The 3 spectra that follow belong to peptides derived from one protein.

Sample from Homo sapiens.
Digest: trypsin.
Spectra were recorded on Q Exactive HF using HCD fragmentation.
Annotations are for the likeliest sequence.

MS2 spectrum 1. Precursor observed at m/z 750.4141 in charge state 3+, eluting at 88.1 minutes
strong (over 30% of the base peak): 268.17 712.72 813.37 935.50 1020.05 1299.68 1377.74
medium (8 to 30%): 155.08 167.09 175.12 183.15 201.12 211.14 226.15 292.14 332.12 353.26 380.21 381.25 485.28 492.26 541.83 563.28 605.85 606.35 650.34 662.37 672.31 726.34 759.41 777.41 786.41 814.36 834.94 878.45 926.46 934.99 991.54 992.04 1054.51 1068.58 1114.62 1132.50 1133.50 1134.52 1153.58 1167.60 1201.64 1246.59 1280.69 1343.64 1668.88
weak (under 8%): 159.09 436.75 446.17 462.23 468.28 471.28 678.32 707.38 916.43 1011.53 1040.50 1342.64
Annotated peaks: 175.12 = y1, 462.23 = y4, 563.28 = y5, 726.34 = y6, 813.37 = y7, 926.46 = y8, 1054.51 = y9, 1167.60 = y10, 1280.69 = y11, 1377.74 = y12, 786.41 = y13++, 1668.88 = y14, 834.94 = y14++, 878.45 = y15++, 934.99 = y16++, 991.54 = y17++, 1020.05 = y18++, 1068.58 = y19++, 712.72 = y19+++, 211.14 = b2, 268.17 = b3, 381.25 = b4, 436.75 = b8++, 485.28 = b9++, 541.83 = b10++, 777.41 = y13-H2O++, 1011.53 = y18-NH3++, 183.15 = a2, 353.26 = a4, 155.08 = PG internal, 201.12 = LS internal, 292.14 = PH[+57.0215] internal, 468.28 = PGLLS internal, 492.26 = LSPH[+57.0215] internal, 935.50 = y16++ 13C, 992.04 = y17++ 13C
Possible sequences:
* IPGLLSPH[+57.0215]PLLQLSYTATDR | strong, 90%

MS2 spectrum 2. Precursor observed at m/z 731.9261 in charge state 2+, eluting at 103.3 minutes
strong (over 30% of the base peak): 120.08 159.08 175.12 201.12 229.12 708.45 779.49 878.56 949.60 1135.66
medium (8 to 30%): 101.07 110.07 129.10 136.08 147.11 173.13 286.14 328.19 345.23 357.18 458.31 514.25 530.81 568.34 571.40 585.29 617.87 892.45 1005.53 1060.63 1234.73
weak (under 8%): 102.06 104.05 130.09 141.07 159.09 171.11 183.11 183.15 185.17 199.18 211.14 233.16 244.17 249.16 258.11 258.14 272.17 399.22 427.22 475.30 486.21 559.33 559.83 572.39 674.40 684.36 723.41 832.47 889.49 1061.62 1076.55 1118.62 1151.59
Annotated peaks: 175.12 = y1, 345.23 = y3, 458.31 = y4, 708.45 = y6, 779.49 = y7, 878.56 = y8, 949.60 = y9, 475.30 = y9++, 1135.66 = y10, 568.34 = y10++, 1234.73 = y11, 617.87 = y11++, 674.40 = y12++, 229.12 = b2, 328.19 = b3, 514.25 = b4, 585.29 = b5, 684.36 = b6, 892.45 = b8, 1118.62 = b10, 559.33 = y10-H2O++, 201.12 = a2, 723.41 = prec-NH3++, 171.11 = AV internal, 258.11 = E[+57.0215]A internal, 258.14 = VE[+57.0215]-CO internal, 286.14 = VE[+57.0215] internal, 357.18 = VE[+57.0215]A internal, 399.22 = LVE[+57.0215] internal, 110.07 = Imm-H, 559.83 = y10-H2O++ 13C
Possible sequences:
* DLVE[+57.0215]AVAHILGIR | strong, 90%

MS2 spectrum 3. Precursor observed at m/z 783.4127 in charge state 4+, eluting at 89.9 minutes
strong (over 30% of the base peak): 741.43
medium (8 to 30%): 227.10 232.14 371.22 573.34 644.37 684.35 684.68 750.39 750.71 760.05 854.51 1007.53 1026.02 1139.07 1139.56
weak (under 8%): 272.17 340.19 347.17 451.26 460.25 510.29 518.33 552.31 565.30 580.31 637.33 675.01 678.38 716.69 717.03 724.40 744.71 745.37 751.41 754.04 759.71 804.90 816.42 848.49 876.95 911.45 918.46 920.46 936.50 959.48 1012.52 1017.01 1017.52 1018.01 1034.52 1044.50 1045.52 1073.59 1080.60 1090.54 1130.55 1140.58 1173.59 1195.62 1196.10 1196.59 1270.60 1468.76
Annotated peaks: 232.14 = y2, 347.17 = y3, 460.25 = y4, 573.34 = y5, 644.37 = y6, 741.43 = y7, 371.22 = y7++, 854.51 = y8, 1080.60 = y10, 580.31 = b5, 637.33 = b6, 936.50 = b8, 1007.53 = b9, 1468.76 = b13, 876.95 = b15++, 920.46 = b16++, 1026.02 = b18++, 684.35 = b18+++, 716.69 = b19+++, 1139.07 = b20++, 759.71 = b20+++, 1195.62 = b21++, 724.40 = y7-NH3, 911.45 = b16-H2O++, 1017.01 = b18-H2O++, 1130.55 = b20-NH3++, 227.10 = PE internal, 510.29 = PALLD internal, 684.68 = b18+++ 13C, 717.03 = b19+++ 13C, 760.05 = b20+++ 13C
Possible sequences:
* LSLEHGLWAPNLHFHSPNPEIPALLDGR | very strong, 99%

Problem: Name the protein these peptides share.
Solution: Fatty acid synthase (FASN, P49327).